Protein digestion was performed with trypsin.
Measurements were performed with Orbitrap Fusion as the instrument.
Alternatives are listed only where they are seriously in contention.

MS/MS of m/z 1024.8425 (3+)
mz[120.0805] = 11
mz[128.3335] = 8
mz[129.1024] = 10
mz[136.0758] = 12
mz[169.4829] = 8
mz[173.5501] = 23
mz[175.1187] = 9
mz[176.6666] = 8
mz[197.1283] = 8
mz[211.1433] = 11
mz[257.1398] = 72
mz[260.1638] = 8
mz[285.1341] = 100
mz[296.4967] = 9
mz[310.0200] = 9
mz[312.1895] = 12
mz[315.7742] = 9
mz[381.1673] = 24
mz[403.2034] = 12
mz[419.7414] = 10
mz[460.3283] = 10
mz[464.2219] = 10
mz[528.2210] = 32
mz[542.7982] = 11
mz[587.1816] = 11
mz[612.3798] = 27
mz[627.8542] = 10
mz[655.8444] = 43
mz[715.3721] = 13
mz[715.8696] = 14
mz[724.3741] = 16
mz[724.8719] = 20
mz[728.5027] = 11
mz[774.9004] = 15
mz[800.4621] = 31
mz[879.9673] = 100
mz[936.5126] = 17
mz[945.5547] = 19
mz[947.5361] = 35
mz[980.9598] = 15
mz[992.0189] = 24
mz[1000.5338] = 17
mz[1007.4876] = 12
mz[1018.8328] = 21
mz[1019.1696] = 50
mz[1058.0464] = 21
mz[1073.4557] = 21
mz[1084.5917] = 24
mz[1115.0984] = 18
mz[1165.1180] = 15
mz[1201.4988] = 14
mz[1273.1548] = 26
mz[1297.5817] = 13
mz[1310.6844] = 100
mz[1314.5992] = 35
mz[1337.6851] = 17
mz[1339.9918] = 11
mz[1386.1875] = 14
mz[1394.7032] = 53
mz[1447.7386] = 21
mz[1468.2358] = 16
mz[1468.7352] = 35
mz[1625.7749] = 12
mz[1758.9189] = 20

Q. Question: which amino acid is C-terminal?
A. Arginine, symbol R.

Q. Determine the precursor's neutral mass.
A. Neutral mass: 3071.506 Da; formula: (m/z − 1.00728) × 3.

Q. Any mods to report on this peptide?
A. None.

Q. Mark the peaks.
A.
- y1 +R, 175.12
- y6, 612.38
- y8 +ST, 800.46
- y9 +F, 947.54
- y10 +H, 1084.59
- y10++, 542.80
- y12 +PE, 1310.68
- y12++, 655.84
- y13 +H, 1447.74
- y13++, 724.37
- y14++ +T, 774.90
- y16 +PL, 1758.92
- y16++, 879.97
- y17++ +L, 936.51
- y18++ +Q, 1000.53
- y19++ +D, 1058.05
- y21++ +TL, 1165.12
- y23++ +SE, 1273.15
- y24++ +E, 1337.69
- y25++ +N, 1394.70
- y26++ +F, 1468.24
- b2 +HF, 285.13
- b4 +NE, 528.22
- b9, 1073.46
- b10 +Q, 1201.50
- b11 +L, 1314.60
- b14 +PLT, 1625.77
- y13-H2O++, 715.37
- y13-NH3++, 715.87
- y18-NH3++, 992.02
- y25-NH3++, 1386.19
- b3-H2O, 381.17
- b11-NH3, 1297.58
- a2, 257.14
- p-H2O+++, 1018.83
- p-NH3+++, 1019.17
- int(PV), 197.13
- int(LP), 211.14
- int(PLT), 312.19
- immonium F, 120.08
- y13++ isotope, 724.87
- y26++ isotope, 1468.74

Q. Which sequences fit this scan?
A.
  HFNESETLDQLPLTHPEHFSTPVIAGR, probability 0.99